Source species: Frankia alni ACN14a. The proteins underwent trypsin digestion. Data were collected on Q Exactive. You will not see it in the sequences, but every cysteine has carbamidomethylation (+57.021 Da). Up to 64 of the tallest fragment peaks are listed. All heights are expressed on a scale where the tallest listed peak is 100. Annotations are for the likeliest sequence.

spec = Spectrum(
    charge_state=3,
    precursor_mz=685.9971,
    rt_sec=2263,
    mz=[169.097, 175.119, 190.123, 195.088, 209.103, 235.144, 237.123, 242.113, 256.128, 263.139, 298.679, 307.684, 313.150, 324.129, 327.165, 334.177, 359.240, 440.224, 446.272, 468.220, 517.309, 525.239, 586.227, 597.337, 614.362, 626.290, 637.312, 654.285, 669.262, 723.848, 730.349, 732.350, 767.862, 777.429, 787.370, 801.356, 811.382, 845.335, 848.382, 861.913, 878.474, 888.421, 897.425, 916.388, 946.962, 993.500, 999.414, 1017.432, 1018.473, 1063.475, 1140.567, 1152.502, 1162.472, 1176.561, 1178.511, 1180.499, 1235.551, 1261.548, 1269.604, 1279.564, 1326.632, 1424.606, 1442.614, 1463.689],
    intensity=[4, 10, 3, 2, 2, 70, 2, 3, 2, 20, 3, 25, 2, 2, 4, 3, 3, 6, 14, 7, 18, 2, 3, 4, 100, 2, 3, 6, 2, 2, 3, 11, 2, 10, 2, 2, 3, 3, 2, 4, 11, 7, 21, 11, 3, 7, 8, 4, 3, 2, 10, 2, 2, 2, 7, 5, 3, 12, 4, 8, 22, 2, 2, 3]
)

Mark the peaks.
169.097 = PA internal; 175.119 = y1; 195.088 = HG internal; 209.103 = AH internal; 235.144 = a2; 256.128 = PAS internal; 263.139 = b2; 298.679 = y6-H2O++; 307.684 = y6++; 324.129 = HGE internal; 327.165 = PASA internal; 334.177 = b3; 359.240 = y3; 446.272 = y4; 517.309 = y5; 597.337 = y6-NH3; 614.362 = y6; 730.349 = b7; 732.350 = y13++; 767.862 = y14++; 777.429 = y7; 787.370 = b8; 811.382 = y15++; 861.913 = y16++; 878.474 = y8; 888.421 = y17-H2O++; 897.425 = y17++; 946.962 = y18++; 993.500 = y9; 1063.475 = b10; 1140.567 = y10; 1178.511 = b11; 1261.548 = b12-H2O; 1269.604 = y11; 1279.564 = b12; 1326.632 = y12; 1424.606 = b13-H2O; 1442.614 = b13; 1463.689 = y13

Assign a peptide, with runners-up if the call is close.
  YVATSAHGEFDTYPASAIR (secure, 99%)